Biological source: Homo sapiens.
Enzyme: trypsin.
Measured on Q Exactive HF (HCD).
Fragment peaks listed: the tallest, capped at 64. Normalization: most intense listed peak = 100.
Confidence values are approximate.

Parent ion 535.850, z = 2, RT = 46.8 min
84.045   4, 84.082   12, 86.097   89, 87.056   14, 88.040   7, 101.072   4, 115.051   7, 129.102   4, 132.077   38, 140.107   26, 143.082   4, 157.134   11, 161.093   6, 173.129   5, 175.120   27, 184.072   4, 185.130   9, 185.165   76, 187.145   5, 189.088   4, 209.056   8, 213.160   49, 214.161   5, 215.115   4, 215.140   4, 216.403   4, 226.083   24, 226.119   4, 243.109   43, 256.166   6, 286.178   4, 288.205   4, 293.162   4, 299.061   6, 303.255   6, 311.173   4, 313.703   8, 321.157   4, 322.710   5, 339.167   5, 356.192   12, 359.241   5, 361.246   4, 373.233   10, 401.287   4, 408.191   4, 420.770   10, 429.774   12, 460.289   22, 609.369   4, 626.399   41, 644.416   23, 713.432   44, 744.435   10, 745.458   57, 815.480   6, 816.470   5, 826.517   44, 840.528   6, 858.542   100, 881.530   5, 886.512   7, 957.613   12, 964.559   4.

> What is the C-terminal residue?
It is arginine (R).

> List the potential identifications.
IVLTK(+56.03)TK(+56.03)R, 90%

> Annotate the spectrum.
858.542  y(6)
86.097  imm L/I
185.165  a(2)
745.458  y(5)
213.160  b(2)
626.399  y(4)-18
175.120  y(1)
644.416  y(4)
460.289  y(3)
429.774  y(6)^2
957.613  y(7)
420.770  y(6)-18^2
373.233  y(5)^2
313.703  y(4)-18^2
840.528  y(6)-18
214.161  b(2) M+1
359.241  y(2)
187.145  int. LT-28
322.710  y(4)^2
215.140  int. LT
286.178  int. TK(+56.03)

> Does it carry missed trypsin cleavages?
None present.

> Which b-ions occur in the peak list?
b2.

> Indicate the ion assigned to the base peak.
m/z 858.542 = y(6); the last 6 residues (LTKTKR), charge 1+.

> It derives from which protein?
NudC domain-containing protein 2 (NUDCD2, Q8WVJ2), residues 87 to 94.